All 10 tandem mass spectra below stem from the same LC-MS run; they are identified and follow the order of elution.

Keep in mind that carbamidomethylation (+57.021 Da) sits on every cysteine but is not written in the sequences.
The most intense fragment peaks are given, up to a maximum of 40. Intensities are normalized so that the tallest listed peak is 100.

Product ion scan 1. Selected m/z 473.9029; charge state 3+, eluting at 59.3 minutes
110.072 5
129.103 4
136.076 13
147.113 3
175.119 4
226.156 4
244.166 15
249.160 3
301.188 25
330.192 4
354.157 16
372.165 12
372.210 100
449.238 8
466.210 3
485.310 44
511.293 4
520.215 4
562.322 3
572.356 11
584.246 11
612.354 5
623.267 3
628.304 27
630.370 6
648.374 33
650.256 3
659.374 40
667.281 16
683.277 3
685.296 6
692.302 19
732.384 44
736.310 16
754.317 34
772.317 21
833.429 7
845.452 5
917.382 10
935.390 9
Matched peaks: 147.113 y(1) | 244.166 y(2) | 301.188 y(3) | 485.310 y(5) | 648.374 y(6) | 372.165 b(3) | 584.246 b(5) | 685.296 b(6) | 935.390 b(8) | 129.103 y(1)-H2O | 226.156 y(2)-H2O | 354.157 b(3)-H2O | 667.281 b(6)-H2O | 754.317 b(7)-H2O | 917.382 b(8)-H2O | 110.072 Imm-H | 136.076 Imm-Y
Matches: {"SFHPDTSYIAGPK": "99%"}
Chemical formula: C65H94N16O20
Calculated mass: 1418.6830 Da
Matched intensity: 43%
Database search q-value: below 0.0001
Precursor neutral mass: 1418.687 Da

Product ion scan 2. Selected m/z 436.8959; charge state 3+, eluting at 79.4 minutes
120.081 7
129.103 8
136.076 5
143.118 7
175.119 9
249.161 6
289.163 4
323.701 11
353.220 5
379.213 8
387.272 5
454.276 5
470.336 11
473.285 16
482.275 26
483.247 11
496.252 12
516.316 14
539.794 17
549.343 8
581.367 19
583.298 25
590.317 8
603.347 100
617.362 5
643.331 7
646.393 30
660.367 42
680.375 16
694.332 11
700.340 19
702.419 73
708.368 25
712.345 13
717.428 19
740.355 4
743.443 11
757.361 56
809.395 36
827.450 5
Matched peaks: 175.119 y(1) | 289.163 y(2) | 583.298 y(4) | 712.345 y(5) | 809.395 y(6) | 539.794 y(8)^2 | 590.317 y(9)^2 | 694.332 y(5)-H2O | 482.275 b(4)-H2O | 708.368 b(6)-H2O | 120.081 Imm-F
Matches: {"ETLRPEFFNR": "99%"}
Chemical formula: C59H89N17O17
Calculated mass: 1307.6622 Da
Matched intensity: 25%
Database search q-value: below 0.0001
Precursor neutral mass: 1307.666 Da
Probably mixed in: GLVSEVIR (2+), giving 387.272 y(3) | 516.316 y(4) | 603.347 y(5) | 702.419 y(6)

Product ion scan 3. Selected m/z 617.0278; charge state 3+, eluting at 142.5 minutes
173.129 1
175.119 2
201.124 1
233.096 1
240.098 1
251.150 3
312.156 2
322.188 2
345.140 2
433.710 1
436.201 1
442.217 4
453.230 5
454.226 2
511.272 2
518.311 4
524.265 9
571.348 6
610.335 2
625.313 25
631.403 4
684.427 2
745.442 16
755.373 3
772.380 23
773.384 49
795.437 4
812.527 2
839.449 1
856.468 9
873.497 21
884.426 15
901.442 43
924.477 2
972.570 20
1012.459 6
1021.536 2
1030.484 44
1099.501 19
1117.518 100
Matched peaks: 173.129 y(3)^2 | 571.348 y(5) | 684.427 y(6) | 812.527 y(7) | 251.150 b(2) | 610.335 b(5)
Matches: {"LHLVM[Oxidation]INAEKLPEVVK": "90%"}
Chemical formula: C84H145N21O23S
Calculated mass: 1848.0543 Da
Matched intensity: 3%
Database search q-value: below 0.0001
Protein: Putative thioredoxin (BN1205_038570, B6KPH1)
Organism: Toxoplasma gondii
Precursor neutral mass: 1848.062 Da

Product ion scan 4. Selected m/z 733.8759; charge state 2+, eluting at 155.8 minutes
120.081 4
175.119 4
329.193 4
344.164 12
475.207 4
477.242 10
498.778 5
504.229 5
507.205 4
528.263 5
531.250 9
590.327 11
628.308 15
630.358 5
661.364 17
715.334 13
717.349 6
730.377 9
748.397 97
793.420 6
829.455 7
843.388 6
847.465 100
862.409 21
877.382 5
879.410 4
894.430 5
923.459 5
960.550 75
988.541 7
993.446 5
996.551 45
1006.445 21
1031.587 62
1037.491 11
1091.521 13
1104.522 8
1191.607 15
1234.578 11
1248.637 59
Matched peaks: 175.119 y(1) | 477.242 y(5) | 590.327 y(6) | 661.364 y(7) | 748.397 y(8) | 847.465 y(9) | 960.550 y(10) | 1031.587 y(11) | 1248.637 y(13) | 507.205 b(5) | 829.455 y(9)-H2O | 120.081 Imm-F
Matches: {"AFGCALVSALGSSAR": "99%"}
Chemical formula: C62H103N19O20S
Calculated mass: 1465.7347 Da
Matched intensity: 62%
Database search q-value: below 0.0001
Protein: Apicoplast triosephosphate translocator APT1 (BN1205_073420, A0A0F7V2H9)
Organism: Toxoplasma gondii
Precursor neutral mass: 1465.737 Da

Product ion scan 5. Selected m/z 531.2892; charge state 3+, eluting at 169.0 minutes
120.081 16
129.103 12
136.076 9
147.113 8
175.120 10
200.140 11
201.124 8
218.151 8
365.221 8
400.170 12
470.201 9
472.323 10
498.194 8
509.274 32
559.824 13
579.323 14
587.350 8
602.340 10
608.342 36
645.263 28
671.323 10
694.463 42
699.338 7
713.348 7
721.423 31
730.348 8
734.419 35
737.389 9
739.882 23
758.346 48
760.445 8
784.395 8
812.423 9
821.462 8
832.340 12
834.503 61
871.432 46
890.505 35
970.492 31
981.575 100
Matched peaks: 147.113 y(1) | 218.151 y(2) | 365.221 y(3) | 509.274 y(5) | 608.342 y(6) | 721.423 y(7) | 834.503 y(8) | 981.575 y(9) | 559.824 y(10)^2 | 739.882 y(14)^2 | 201.124 b(2) | 758.346 b(7) | 871.432 b(8) | 129.103 y(1)-H2O | 200.140 y(2)-H2O | 120.081 Imm-F
Matches: {"LSADSHFLLVGSFAK": "99%"}
Chemical formula: C74H114N18O21
Calculated mass: 1590.8406 Da
Matched intensity: 57%
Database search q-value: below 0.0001
Protein: Strictosidine synthase domain-containing protein (BN1205_083340, B9QE17)
Organism: Toxoplasma gondii
Precursor neutral mass: 1590.846 Da

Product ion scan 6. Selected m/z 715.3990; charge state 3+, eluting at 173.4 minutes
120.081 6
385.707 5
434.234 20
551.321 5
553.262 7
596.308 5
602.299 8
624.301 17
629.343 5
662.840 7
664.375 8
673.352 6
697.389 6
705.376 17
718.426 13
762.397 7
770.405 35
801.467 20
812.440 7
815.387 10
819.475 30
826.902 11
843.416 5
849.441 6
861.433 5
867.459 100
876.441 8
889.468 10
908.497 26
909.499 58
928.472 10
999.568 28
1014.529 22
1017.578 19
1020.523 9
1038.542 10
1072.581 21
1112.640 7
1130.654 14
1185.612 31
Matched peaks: 673.352 y(7) | 770.405 y(8) | 385.707 y(8)^2 | 867.459 y(9) | 434.234 y(9)^2 | 1014.529 y(10) | 718.426 b(7) | 819.475 b(8) | 1017.578 b(10) | 1130.654 b(11) | 849.441 y(9)-H2O | 705.376 y(14)-NH3^2 | 801.467 b(8)-H2O | 999.568 b(10)-H2O | 1112.640 b(11)-H2O | 553.262 PPAASE internal | 120.081 Imm-F
Matches: {"LHPLSVATPTLFPPAASEAPK": "90%"}
Chemical formula: C100H158N24O28
Calculated mass: 2143.1677 Da
Matched intensity: 55%
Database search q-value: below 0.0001
Protein: Protein SEY1 homolog (BN1205_100080, A0A125YGV4)
Organism: Toxoplasma gondii
Precursor neutral mass: 2143.175 Da

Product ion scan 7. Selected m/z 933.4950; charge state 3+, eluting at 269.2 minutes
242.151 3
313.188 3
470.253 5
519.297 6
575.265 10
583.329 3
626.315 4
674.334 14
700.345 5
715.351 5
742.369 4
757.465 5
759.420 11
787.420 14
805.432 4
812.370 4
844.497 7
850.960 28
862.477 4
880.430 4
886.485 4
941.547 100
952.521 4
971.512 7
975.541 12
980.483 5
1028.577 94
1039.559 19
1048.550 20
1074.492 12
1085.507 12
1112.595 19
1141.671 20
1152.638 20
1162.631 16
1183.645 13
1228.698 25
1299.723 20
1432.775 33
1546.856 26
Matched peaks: 757.465 y(7) | 844.497 y(8) | 941.547 y(9) | 1028.577 y(10) | 1141.671 y(11) | 1228.698 y(12) | 1299.723 y(13) | 242.151 b(3) | 313.188 b(4) | 715.351 b(7) | 626.315 b(12)^2
Matches: {"AGLALECLATHNFTASLSPSTALSLPR": "90%"}
Chemical formula: C122H200N34O39S
Calculated mass: 2797.4433 Da
Matched intensity: 46%
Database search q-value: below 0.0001
Protein: Putative replication factor C subunit 5 (BN1205_021310, B9PG25)
Organism: Toxoplasma gondii
Precursor neutral mass: 2797.463 Da

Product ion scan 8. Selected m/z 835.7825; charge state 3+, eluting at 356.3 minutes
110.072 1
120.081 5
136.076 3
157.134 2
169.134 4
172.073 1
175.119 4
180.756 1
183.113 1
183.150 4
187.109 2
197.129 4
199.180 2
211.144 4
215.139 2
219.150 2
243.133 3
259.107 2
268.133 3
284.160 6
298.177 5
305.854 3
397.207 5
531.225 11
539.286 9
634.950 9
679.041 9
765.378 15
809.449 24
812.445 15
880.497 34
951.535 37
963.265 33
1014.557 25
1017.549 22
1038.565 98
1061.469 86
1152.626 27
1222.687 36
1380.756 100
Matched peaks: 175.119 y(1) | 880.497 y(8) | 951.535 y(9) | 1038.565 y(10) | 1222.687 y(12) | 1380.756 y(14) | 1017.549 y(21)^2 | 169.134 PV-CO internal | 183.150 PL-CO internal | 187.109 VS internal | 197.129 PV internal | 211.144 PL internal | 215.139 LE-CO internal | 243.133 LE internal | 284.160 PVS internal | 298.177 TPV internal | 397.207 PLAD internal | 110.072 Imm-H
Matches: {"STPVSPLADGSLSAALSAAAAHLLER": "90%"}
Chemical formula: C108H181N31O37
Calculated mass: 2504.3235 Da
Matched intensity: 56%
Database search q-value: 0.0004
Precursor neutral mass: 2504.326 Da

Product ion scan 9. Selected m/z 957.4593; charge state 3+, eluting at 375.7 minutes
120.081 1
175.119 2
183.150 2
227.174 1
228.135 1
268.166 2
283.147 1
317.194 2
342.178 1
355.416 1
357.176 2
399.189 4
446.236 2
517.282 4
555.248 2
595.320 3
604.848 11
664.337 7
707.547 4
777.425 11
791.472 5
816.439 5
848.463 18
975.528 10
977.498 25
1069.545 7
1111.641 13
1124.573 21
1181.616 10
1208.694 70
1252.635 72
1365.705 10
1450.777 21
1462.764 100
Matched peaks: 175.119 y(1) | 317.194 y(3) | 446.236 y(4) | 664.337 y(6) | 777.425 y(7) | 848.463 y(8) | 977.498 y(9) | 1124.573 y(10) | 1252.635 y(12) | 1365.705 y(13) | 1462.764 y(14) | 228.135 b(2) | 357.176 b(3) | 1069.545 y(21)-NH3^2 | 268.166 PIG internal | 120.081 Imm-F
Matches: {"LNEPDM[Oxidation]FSGTQATPIGAFEALFAEAAR": "99%"}
Chemical formula: C127H192N32O42S
Calculated mass: 2869.3593 Da
Matched intensity: 63%
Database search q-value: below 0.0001
Protein: DHHC zinc finger domain-containing protein (BN1205_014050, B9PY64)
Organism: Toxoplasma gondii
Precursor neutral mass: 2869.356 Da

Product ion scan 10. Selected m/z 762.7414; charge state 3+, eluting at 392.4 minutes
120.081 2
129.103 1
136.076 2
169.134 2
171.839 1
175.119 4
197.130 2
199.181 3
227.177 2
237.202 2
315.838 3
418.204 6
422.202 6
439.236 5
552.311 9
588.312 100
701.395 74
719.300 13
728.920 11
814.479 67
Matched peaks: 175.119 y(1) | 418.204 y(3) | 588.312 y(5) | 701.395 y(6) | 814.479 y(7) | 439.236 b(5) | 552.311 b(6) | 422.202 b(5)-NH3 | 169.134 PV-CO internal | 197.130 PV internal | 199.181 LL-CO internal | 227.177 LL internal | 120.081 Imm-F
Matches: {"GNPVAIAFEETETLLLGIQDR": "90%"}
Chemical formula: C101H164N26O34
Calculated mass: 2285.1903 Da
Matched intensity: 89%
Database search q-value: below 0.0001
Protein: Translation initiation factor eIF2B subunit gamma (BN1205_038040, A0A125YNU4)
Organism: Toxoplasma gondii
Precursor neutral mass: 2285.202 Da

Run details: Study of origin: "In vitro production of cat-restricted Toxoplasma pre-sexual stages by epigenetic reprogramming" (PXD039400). Organisms in this study: Homo sapiens and Toxoplasma gondii RH. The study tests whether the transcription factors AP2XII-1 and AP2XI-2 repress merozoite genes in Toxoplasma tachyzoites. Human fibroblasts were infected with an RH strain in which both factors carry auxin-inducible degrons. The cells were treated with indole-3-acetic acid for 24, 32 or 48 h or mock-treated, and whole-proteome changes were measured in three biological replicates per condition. Conditions of this sample: strain: RH AP2XII-1 mAID / AP2XI-2 mAID; material: infected human foreskin fibroblast cells; genotype: AP2XII-1 and AP2XI-2 conditional double knockdown (auxin-inducible degron); treatment: indole-3-acetic acid (AP2 depletion); time: 48 h; medium: DMEM with 10% fetal bovine serum. Digest: trypsin. Run on Q Exactive HF.